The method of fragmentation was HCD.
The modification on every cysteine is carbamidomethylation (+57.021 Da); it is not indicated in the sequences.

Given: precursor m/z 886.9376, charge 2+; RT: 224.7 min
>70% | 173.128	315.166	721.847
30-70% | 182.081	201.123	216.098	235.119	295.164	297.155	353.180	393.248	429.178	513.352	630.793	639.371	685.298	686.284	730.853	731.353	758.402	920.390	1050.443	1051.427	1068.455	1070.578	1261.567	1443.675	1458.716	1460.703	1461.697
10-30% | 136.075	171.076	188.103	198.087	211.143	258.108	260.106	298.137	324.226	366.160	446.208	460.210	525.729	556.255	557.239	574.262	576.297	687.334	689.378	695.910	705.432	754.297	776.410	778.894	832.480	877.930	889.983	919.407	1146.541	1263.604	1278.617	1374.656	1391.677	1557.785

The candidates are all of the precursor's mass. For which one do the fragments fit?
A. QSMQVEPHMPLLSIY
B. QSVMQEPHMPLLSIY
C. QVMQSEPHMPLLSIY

QSVMQEPHMPLLSIY, listed as B. The counts of b and y ions that match are 10 for A, 13 for B and 8 for C.

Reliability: 99%
Fragment assignments:
ion	m/z
imm. Y	136.075
LS-28 internal	173.128
y1	182.081
a2	188.103
b2-18	198.087
LS internal	201.123
PL internal	211.143
b2	216.098
PH internal	235.119
QE internal	258.108
MQ internal	260.106
y2	295.164
b3-18	297.155
b3-17	298.137
b3	315.166
PLL internal	324.226
PHM internal	366.160
b4-17	429.178
b4	446.208
b8-18(2+)	460.210
b9-18(2+)	525.729
b5-18	556.255
b5-17	557.239
b5	574.262
PHMPL internal	576.297
b11-18(2+)	630.793
b6-18	685.298
b6-17	686.284
b12-18(2+)	687.334
PHMPLL internal	689.378
y6	705.432
b13-18(2+)	730.853
b13-17(2+)	731.353
precursor-18(2+)	877.930
b8-18	919.407
b8-17	920.390
b9-18	1050.443
b9-17	1051.427
b9	1068.455
y9	1070.578
b11-17	1261.567
b11	1278.617
b12-17	1374.656
b12	1391.677
y12	1458.716
b13-18	1460.703
b13-17	1461.697
y13	1557.785